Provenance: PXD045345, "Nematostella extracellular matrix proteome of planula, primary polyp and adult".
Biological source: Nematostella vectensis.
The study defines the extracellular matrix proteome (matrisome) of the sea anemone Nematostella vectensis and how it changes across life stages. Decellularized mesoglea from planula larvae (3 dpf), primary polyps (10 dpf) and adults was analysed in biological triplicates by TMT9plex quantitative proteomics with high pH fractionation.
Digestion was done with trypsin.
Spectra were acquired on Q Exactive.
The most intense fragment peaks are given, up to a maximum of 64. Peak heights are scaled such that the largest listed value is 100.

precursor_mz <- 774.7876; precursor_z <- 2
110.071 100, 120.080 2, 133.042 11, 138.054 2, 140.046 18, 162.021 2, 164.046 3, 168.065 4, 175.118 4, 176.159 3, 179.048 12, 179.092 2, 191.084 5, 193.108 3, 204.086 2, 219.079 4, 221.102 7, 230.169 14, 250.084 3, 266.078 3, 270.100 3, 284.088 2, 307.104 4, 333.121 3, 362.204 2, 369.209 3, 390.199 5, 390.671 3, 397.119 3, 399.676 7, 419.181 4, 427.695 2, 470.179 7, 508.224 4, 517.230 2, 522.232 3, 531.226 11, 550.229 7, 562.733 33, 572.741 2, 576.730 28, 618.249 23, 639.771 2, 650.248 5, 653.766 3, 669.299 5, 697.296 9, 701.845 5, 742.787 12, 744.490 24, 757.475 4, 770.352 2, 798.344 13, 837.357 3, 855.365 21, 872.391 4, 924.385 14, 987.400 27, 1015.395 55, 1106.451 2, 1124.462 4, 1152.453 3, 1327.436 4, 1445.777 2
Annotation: 179.048 y1 | 250.084 y2 | 397.119 y3 | 390.199 b1 | 550.229 b2 | 697.296 b3 | 798.344 b4 | 855.365 b5 | 1015.395 b6 | 1152.453 b7 | 576.730 b7(2+) | 650.248 b8(2+) | 333.121 y3-64 | 470.179 y4-64 | 837.357 b5-18 | 362.204 a1 | 522.232 a2 | 669.299 a3 | 770.352 a4 | 987.400 a6 | 1124.462 a7 | 742.787 precursor-64(2+) | 191.084 int. M[Oxidation]A-28 | 219.079 int. M[Oxidation]A | 110.071 imm. H | 120.080 imm. F | 133.042 imm. C(cam) | 230.169 whole tag
Proposed sequence: [TMT6plex]-C[Carbamidomethyl]C[Carbamidomethyl]FTGC[Carbamidomethyl]HM[Oxidation]AC[Carbamidomethyl]
Estimated probability: 99%
Molecular formula: C57[13C]4H94N17[15N]O19S5
Mass error: -2.9 ppm
Bond coverage: 9 of 9
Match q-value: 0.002
Termini: one end was not made by the enzyme